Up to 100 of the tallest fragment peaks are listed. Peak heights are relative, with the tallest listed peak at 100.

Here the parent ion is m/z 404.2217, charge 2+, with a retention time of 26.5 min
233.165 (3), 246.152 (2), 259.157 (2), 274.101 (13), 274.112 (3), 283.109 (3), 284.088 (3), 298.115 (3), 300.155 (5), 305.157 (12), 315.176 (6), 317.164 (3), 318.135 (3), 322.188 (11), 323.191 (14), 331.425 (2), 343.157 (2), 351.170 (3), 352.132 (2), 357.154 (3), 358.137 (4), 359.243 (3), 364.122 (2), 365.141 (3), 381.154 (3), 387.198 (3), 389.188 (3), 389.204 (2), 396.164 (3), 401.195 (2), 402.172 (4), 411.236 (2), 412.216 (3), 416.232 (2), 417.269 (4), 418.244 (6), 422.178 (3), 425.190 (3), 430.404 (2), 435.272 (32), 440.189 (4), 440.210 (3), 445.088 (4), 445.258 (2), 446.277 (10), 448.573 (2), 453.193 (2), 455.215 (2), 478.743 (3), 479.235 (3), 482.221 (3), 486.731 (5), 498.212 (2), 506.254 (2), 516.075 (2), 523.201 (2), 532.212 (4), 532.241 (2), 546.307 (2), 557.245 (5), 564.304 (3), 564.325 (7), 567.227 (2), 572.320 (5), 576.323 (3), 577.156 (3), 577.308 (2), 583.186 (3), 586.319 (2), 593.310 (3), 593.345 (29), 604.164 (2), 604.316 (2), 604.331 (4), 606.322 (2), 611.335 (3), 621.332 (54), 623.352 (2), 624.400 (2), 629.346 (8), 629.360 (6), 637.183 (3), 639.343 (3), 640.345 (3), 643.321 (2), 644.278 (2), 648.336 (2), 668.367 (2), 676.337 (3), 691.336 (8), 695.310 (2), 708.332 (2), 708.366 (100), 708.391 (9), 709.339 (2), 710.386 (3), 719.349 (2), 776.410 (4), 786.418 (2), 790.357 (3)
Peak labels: y2 +FR (322.188), y3 +L (435.272), y4 +E (564.304), y5 +G (621.332), y6 +S (708.366), y2-NH3 (305.157), y3-NH3 (418.244), y4-H2O (546.307), y5-NH3 (604.316), y6-NH3 (691.336), int(SGE) (274.101), int(GEL) (300.155)
Call: VSGELFR
Match confidence: 0.99
Formula: C36H58N10O11
Error: +0.2 ppm
Bond coverage: 5 of 6
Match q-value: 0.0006
Precursor neutral mass: 806.429 Da
Order taken from the database: F6-R7

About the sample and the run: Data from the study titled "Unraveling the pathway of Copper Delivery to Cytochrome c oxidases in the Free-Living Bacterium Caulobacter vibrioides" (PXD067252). Organism of origin: Caulobacter vibrioides NA1000. The sample: strain: NA1000; material: whole cells. The digest was prepared with trypsin. Analysis was carried out on timsTOF Pro.